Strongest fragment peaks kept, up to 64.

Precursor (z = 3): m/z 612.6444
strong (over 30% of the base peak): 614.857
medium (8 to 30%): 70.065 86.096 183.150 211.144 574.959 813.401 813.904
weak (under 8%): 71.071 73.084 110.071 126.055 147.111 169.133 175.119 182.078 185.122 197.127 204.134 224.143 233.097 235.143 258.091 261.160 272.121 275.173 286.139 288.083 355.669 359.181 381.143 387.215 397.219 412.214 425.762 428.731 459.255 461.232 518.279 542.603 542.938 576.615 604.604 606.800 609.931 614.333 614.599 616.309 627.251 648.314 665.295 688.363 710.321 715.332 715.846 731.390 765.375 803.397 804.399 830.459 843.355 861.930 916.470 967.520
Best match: LPPVMTGSHIDTQPTGGK, 0.99
PTMs: none | Elemental formula: C79H130N22O26S | Mass error: -7.3 ppm | Intensity explained: 45% | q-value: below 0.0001 | Precursor neutral mass: 1834.911 Da | Order not shown by the fragments: P3-V4, M5-H9, T12-Q13, P14-T15
Assigned peaks: immonium P = 70.07 | immonium L/I = 86.10 | immonium H = 110.07 | y1 = 147.11 | a2 = 183.15 | y2 = 204.13 | b2 = 211.14 | y3 = 261.16 | y5 = 459.26 | y16³⁺ = 542.60 | y16³⁺ 13C = 542.94 | b12-H2O²⁺ = 616.31 | y7 = 688.36 | y14²⁺ = 715.33 | y8 = 803.40 | y16-H2O²⁺ = 804.40 | y16²⁺ = 813.40 | y16²⁺ 13C = 813.90 | y17²⁺ = 861.93 | y9 = 916.47

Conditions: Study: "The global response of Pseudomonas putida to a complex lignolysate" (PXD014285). The sample originates from Pseudomonas putida KT2440. The sample: strain: KT2440; material: cell pellet; time: 10 hours. Digestion enzyme: trypsin. Measurements were performed with 6550 iFunnel Q-TOF LC/MS as the instrument.